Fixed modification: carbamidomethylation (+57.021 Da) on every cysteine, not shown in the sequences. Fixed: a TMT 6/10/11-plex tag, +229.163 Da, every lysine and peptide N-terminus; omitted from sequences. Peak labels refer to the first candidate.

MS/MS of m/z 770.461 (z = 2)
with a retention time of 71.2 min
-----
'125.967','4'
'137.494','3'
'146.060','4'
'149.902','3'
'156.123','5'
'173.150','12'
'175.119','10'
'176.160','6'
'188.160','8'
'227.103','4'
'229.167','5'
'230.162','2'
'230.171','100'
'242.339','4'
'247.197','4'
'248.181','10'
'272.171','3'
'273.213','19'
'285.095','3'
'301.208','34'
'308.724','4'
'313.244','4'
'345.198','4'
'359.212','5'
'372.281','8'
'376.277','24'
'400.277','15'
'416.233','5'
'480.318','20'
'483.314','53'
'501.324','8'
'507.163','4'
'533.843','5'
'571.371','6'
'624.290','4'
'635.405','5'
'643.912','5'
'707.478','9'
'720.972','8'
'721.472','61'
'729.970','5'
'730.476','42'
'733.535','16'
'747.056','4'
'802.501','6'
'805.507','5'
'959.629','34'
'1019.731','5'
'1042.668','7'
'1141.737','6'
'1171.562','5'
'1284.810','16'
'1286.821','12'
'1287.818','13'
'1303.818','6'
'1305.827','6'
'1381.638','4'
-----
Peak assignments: 376.277 = y1, 733.535 = y2, 959.629 = y4, 480.318 = y4^2, 301.208 = b1, 400.277 = b2, 1042.668 = y5-H3PO4, 1141.737 = y6-H3PO4, 571.371 = y6-H3PO4^2, 483.314 = b3-H3PO4, 533.843 = b6-H3PO4^2, 273.213 = a1, 372.281 = a2, 721.472 = prec-H3PO4^2, 227.103 = int(PE), 230.171 = intact tag
Shortlist:
1. AVT[Phospho]PEKK (prob. 98%)
Elemental formula: C58[13C]12H122N12[15N]3O20P
Calculated mass: 1538.9042 Da
Matched intensity: 59%
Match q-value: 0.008
Protein match: PNMA family member 8B (Pnma8b, G3X9N3)
Species: Mus musculus
Residues whose order the peaks leave open: P4-E5

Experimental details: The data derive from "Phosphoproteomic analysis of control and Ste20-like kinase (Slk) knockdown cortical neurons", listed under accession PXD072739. Biological source: Mus musculus. The study asks which phosphorylation sites in mouse cortical neurons depend on the kinase SLK. Cultured neurons were transduced with control or shRNA against Slk lentivirus (5 replicates each), TMT10plex-labelled, combined, phospho-enriched and fractionated, so each run holds all conditions mixed. Experimental condition: material: cultured cortical neurons; time: 14-15 days in vitro; medium: Basal Medium Eagle with B-27, FBS, glucose, L-glutamine; extract: phosphopeptide enrichment; mixed conditions: control vector (channels 126-128C) and Slk knockdown shRNA (channels 129N-131). Enzyme used for proteolysis: trypsin. Fragmentation: HCD; instrument: Q Exactive.